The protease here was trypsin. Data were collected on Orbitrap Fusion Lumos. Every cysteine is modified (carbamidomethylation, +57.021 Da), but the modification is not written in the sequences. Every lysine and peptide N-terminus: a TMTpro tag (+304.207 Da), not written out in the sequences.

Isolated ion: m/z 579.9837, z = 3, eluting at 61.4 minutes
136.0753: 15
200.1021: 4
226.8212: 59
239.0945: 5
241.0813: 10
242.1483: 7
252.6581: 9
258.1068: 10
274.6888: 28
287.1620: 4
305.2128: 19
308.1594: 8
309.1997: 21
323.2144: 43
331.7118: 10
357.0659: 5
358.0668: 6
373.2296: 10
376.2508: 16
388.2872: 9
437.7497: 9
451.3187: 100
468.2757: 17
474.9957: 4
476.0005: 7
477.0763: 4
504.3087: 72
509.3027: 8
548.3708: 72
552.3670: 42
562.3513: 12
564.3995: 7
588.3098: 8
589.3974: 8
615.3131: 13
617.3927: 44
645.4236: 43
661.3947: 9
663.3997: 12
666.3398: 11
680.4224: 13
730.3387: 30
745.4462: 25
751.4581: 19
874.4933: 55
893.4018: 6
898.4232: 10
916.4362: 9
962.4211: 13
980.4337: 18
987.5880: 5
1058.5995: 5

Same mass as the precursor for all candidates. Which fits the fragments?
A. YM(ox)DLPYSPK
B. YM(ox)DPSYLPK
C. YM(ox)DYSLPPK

Candidate C. Tally of matched b and y ions: 6 for A, 6 for B and 10 for C.

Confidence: 0.99
Marked peaks:
* 451.32 = y1
* 548.37 = y2
* 274.69 = y2++
* 645.42 = y3
* 323.21 = y3++
* 468.28 = b1
* 615.31 = b2
* 730.34 = b3
* 893.40 = b4
* 980.43 = b5
* 666.34 = b3-CH4SO
* 916.44 = b5-CH4SO
* 962.42 = b5-H2O
* 136.08 = Imm-Y
* 305.21 = intact tag
Likely interfering peptide: AQLQEIAQTK, charge 3, m/z 580.02; its peaks: b2 504.31, y2 552.37, b3 617.39, y3 680.42, b4 745.45, y4 751.46, b5 874.49